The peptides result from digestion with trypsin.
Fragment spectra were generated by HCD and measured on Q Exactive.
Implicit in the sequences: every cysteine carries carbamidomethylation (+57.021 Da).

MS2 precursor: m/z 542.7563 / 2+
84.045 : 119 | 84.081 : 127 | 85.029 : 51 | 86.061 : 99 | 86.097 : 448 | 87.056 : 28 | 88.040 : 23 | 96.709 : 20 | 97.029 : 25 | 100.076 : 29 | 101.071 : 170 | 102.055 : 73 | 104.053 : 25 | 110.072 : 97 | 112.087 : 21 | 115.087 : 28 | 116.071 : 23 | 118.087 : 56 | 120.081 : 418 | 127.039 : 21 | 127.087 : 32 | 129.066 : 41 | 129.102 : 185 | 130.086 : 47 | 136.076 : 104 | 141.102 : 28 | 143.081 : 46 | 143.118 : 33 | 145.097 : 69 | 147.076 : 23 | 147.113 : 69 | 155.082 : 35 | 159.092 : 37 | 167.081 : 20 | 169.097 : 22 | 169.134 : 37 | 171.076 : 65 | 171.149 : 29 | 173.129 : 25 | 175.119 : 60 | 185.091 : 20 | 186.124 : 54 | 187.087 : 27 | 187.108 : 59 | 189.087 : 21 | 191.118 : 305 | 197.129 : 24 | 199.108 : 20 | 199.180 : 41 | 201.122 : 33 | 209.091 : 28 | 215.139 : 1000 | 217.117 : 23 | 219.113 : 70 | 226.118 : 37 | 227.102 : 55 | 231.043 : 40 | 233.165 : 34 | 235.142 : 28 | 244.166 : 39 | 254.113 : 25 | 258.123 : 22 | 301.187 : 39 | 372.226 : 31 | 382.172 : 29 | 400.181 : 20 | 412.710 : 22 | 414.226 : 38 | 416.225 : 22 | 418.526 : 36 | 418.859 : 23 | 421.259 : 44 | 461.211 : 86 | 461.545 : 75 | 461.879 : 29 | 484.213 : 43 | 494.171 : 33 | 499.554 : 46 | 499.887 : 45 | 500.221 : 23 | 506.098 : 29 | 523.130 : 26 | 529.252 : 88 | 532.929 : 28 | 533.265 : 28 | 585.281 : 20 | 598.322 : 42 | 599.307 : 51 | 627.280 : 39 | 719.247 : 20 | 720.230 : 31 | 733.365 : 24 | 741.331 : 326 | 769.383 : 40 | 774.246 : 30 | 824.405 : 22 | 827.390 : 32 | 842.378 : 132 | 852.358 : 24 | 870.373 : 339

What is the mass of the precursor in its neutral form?
Evaluating 2 × (m/z − 1.00728) gives 1083.498 Da.

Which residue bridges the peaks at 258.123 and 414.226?
Subtraction gives 156.103, which matches the residue mass of arginine (R) (156.101).

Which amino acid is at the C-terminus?
Valine, i.e. V.

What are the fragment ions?
| m/z | ion |
|---|---|
| 118.087 | y1 |
| 215.139 | y2 |
| 827.390 | y7 |
| 258.123 | b2 |
| 414.226 | b3 |
| 529.252 | b4 |
| 741.331 | b6 |
| 870.373 | b7 |
| 484.213 | b8++ |
| 100.076 | y1-H2O |
| 197.129 | y2-H2O |
| 852.358 | b7-H2O |
| 842.378 | a7 |
| 84.045 | E-H2O immonium |
| 88.040 | D immonium |
| 102.055 | E immonium |
| 112.087 | R-NH3 immonium |
| 159.092 | W immonium |

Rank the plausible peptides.
1. AWRDPDEPV (prob. 0.98)

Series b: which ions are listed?
b2, b3, b4, b6, b7 and b8.

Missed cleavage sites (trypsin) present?
1, located after R3.